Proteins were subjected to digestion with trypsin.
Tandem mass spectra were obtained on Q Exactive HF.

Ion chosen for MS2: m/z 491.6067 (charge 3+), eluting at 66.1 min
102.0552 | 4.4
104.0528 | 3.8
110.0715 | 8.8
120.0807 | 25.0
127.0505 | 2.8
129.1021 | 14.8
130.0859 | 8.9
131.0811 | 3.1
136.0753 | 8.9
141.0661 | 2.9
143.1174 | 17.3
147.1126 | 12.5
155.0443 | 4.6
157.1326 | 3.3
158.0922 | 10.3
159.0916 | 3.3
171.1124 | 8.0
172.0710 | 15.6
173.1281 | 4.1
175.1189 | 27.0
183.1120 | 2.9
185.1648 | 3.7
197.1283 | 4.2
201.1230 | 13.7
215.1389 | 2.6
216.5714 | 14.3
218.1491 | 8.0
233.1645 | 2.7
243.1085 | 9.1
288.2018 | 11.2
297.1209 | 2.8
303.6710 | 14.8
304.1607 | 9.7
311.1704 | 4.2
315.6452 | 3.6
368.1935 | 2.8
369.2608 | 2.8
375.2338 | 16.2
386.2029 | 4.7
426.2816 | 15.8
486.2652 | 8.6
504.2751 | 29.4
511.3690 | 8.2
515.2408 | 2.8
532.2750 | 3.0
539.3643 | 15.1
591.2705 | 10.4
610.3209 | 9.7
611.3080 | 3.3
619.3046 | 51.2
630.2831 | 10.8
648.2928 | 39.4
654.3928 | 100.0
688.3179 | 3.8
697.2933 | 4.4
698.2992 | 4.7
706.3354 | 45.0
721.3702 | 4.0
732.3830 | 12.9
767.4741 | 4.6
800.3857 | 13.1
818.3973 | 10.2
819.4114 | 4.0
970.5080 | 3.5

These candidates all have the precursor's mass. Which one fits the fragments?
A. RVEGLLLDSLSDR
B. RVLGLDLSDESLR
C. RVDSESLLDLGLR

Answer: B, RVLGLDLSDESLR. Matching the b and y ions to the spectrum gives 1 for A, 12 for B and 2 for C.

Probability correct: 99%
Explained peaks:
654.3928 b6
619.3046 y5
706.3354 y6
504.2751 y4
175.1189 y1
120.0807 b2-NH3²⁺
143.1174 int. LG-CO
375.2338 y3
426.2816 b4
539.3643 b5
201.1230 int. LS
288.2018 y2
158.0922 y1-NH3
486.2652 y4-H2O
511.3690 a5
171.1124 int. LG
767.4741 b7
102.0552 imm E
173.1281 int. LS-CO
819.4114 y7
688.3179 y6-H2O
183.1120 int. LS-H2O
369.2608 b3
Probable co-eluting peptide: GNALMGIGIGTGEER [z=3] - b2 172.0710, b3 243.1085, y2 304.1607, y5 591.2705, y6 648.2928, y8 818.3973